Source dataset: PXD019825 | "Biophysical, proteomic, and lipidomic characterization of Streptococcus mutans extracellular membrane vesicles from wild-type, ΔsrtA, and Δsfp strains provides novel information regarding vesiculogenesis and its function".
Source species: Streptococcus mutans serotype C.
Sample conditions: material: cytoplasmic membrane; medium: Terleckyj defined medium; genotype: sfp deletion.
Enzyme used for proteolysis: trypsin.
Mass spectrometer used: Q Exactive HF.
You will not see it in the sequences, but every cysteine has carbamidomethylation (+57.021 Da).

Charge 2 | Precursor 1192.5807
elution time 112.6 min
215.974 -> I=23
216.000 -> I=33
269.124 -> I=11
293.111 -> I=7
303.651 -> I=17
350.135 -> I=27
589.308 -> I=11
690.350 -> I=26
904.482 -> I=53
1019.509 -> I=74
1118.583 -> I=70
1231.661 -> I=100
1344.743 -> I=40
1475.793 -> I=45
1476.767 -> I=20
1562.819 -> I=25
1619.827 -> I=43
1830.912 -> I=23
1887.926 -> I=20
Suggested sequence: YEGFGPNGSMIIVDTLTSNVNR (99%)
Elemental formula: C103H162N28O35S; Theoretical neutral mass: 2383.1478 Da; Mass error: -0.4 ppm; Backbone bonds with an ion: 14 of 21; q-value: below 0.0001; Protein: Probable transcriptional regulatory protein SMU_1789c (SMU_1789c, Q8DSJ4); Location: 84-105; Protein's organism: Streptococcus mutans; Neutral mass: 2383.147 Da; Stretches of unproven order: Y1-E2, P6-N7, T15-L16, S18-R22
What each peak is:
- 1231.661: y11
- 1019.509: y9
- 1118.583: y10
- 904.482: y8
- 1475.793: y13
- 1619.827: y15
- 1344.743: y12
- 350.135: b3
- 690.350: y6
- 1562.819: y14
- 1830.912: y17
- 1887.926: y18
- 269.124: int GPN
- 589.308: y5
- 293.111: b2